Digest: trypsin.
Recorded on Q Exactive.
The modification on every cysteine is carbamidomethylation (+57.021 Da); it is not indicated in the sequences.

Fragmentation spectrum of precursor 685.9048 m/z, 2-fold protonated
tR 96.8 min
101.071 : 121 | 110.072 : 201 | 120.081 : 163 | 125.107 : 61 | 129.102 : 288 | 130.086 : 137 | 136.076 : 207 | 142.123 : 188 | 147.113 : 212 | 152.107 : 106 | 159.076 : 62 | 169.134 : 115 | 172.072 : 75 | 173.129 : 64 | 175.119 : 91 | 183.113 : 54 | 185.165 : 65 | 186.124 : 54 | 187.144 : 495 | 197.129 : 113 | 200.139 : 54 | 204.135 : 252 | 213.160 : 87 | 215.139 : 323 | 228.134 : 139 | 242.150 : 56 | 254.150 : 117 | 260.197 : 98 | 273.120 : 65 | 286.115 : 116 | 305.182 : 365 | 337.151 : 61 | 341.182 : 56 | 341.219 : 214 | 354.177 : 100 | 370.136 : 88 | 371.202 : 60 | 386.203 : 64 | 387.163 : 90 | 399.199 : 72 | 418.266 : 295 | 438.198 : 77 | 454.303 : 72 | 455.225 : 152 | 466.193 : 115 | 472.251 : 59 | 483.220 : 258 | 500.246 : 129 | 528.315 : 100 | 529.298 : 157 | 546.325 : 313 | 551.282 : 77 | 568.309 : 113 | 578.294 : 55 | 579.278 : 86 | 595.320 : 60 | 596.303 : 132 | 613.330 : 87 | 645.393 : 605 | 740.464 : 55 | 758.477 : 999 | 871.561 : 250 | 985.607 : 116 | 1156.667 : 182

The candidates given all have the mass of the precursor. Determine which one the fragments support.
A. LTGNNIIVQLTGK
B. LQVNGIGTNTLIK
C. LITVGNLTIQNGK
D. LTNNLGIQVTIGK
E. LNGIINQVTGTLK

Which one? A, LTGNNIIVQLTGK.

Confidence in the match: 0.99
Ions assigned:
y1	147.113
y2	204.135
y3	305.182
y4	418.266
y5	546.325
y6	645.393
y7	758.477
y8	871.561
y9	985.607
y11	1156.667
b2	215.139
b4	386.203
b5	500.246
b6	613.330
y1-H2O	129.102
y1-NH3	130.086
y2-H2O	186.124
y5-H2O	528.315
y5-NH3	529.298
y7-H2O	740.464
b2-H2O	197.129
b3-H2O	254.150
b5-NH3	483.220
b6-H2O	595.320
b6-NH3	596.303
a2	187.144
a5	472.251
TG internal	159.076
GN internal	172.072
IV-CO internal	185.165
NI-CO internal	200.139
IV internal	213.160
NI internal	228.134
QL internal	242.150
TGN internal	273.120
GNN internal	286.115
NII internal	341.219
TGNN internal	387.163
GNNI internal	399.199
IIVQ internal	454.303
immonium Q	101.071